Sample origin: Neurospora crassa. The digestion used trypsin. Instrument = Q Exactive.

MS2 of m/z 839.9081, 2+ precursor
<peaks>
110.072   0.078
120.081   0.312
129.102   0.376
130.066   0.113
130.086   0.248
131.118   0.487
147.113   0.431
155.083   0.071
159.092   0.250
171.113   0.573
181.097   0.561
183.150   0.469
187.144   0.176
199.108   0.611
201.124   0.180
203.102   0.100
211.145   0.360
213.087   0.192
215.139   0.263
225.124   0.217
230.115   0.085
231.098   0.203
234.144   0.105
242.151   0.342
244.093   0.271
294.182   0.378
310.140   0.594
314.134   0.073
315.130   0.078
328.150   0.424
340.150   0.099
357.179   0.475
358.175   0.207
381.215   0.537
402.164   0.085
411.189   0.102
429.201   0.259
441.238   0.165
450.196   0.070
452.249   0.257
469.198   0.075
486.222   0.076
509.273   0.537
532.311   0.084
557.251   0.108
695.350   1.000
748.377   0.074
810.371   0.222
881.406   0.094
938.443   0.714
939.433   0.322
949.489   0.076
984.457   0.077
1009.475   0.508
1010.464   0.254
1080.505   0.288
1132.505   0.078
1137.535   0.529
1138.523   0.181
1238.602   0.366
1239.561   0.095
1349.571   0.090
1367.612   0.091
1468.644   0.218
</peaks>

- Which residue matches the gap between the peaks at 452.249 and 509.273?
  The residue matching the gap of 57.024 is glycine (G), residue mass 57.021.

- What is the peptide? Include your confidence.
  IPTETGAAGADWGASFK [almost certain, 99%]

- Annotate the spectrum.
  Imm-F 120.081, y1-H2O 129.102, y1-NH3 130.086, y1 147.113, Imm-W 159.092, internal PT-CO 171.113, internal PT-H2O 181.097, a2 183.150, internal PT 199.108, internal TE-CO 203.102, b2 211.145, internal TE-H2O 213.087, internal TGA 230.115, internal TE 231.098, internal GAD 244.093, y2 294.182, internal PTE-H2O 310.140, internal AGAD 315.130, internal PTE 328.150, y3 381.215, internal PTET 429.201, b4 441.238, y4 452.249, internal PTETG 486.222, y5 509.273, y6 695.350, y7 810.371, y8 881.406, y9 938.443, b11 984.457, y10 1009.475, y11 1080.505, y12 1137.535, y13 1238.602, y14 1367.612, y15 1468.644

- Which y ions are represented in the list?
  y1, y2, y3, y4, y5, y6, y7, y8, y9, y10, y11, y12, y13, y14 and y15.

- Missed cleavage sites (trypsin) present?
  Missed cleavages: none.